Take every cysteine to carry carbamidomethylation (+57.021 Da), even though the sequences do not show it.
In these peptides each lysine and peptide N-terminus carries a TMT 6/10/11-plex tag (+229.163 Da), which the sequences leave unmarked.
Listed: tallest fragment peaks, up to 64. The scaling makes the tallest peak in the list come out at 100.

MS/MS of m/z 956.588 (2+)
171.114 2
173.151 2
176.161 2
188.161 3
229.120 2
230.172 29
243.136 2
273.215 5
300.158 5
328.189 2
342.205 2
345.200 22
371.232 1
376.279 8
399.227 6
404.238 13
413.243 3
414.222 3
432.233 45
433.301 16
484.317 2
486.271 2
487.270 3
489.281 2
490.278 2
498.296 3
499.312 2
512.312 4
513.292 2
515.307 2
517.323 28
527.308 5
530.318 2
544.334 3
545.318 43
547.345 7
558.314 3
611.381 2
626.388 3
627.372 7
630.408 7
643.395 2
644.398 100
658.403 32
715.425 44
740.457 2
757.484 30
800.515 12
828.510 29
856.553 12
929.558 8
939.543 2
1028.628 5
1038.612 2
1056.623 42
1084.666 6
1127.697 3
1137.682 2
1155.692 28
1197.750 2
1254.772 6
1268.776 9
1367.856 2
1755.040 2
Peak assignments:
171.114 int. LG
229.120 int. EV
230.172 intact tag
243.136 int. LE
300.158 int. GLE
328.189 int. EVV
342.205 int. LEV
345.200 b1
371.232 int. SILG
376.279 y1
399.227 int. GLEV
404.238 a2
413.243 int. LGLE
414.222 b2-H2O
432.233 b2
433.301 y2
517.323 a3
527.308 b3-H2O
530.318 y3-NH3
545.318 b3
547.345 y3
626.388 y4-H2O
627.372 y4-NH3
630.408 a4
644.398 y4
658.403 b4
715.425 b5
740.457 y5-NH3
757.484 y5
800.515 a6
828.510 b6
856.553 y6
939.543 b7-H2O
1028.628 a8
1038.612 b8-H2O
1056.623 b8
1084.666 y8
1127.697 a9
1137.682 b9-H2O
1155.692 b9
1197.750 y9
1254.772 y10
1268.776 b10
1367.856 y11
Candidate: DSILGLEVVLPNGK
Reliability: near certain
Lower-ranked matches: -
Modified residues: only the fixed ones
Elemental formula: C81[13C]8H152N18[15N]2O25
Theoretical neutral mass: 1911.1447 Da
Explained intensity: 92%
Backbone bonds with an ion: 12 of 13
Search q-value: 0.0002
Species: Desulfitobacterium hafniense

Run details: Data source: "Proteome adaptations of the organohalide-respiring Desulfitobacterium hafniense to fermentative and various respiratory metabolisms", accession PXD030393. Species: Desulfitobacterium hafniense DCB-2. Conditions of this sample: strain: DCB-2; material: cells; extract: OFF-Gel peptide fraction; fraction: 01. Peptides were produced with trypsin as the protease. The measurements used Orbitrap Fusion Lumos as the mass spectrometer and HCD for fragmentation.